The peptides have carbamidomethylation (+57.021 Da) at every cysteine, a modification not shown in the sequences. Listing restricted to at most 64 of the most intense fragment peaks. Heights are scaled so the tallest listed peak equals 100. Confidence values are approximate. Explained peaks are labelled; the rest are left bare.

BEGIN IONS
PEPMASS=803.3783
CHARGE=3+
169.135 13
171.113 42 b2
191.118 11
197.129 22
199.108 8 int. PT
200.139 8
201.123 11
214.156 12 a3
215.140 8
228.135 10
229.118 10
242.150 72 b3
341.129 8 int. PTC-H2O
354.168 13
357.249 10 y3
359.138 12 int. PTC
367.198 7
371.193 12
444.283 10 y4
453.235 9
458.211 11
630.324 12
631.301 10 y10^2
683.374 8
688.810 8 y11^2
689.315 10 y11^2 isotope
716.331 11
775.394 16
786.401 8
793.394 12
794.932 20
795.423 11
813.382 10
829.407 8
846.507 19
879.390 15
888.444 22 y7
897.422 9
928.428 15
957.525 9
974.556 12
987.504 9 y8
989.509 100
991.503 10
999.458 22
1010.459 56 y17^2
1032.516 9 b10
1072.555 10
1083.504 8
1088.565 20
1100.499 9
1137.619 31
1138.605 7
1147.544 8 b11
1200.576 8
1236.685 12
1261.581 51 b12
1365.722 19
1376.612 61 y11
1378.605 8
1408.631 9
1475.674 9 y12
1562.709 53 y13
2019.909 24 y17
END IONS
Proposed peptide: GIAFPTCVSVN(deam)NCVCHFSPIK
Estimated confidence: low, 50%
Other possibilities: GIAFPTCVSVN(deam)NCVCHFSPLK - low, 50%

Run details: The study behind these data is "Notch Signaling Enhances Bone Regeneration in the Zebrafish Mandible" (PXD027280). Taxon: Danio rerio. Experimental condition: material: regenerating mandible tissue. Digested with trypsin. Which instrument? Q Exactive HF. Charge deconvolution was applied to those fragments whose charge was readable.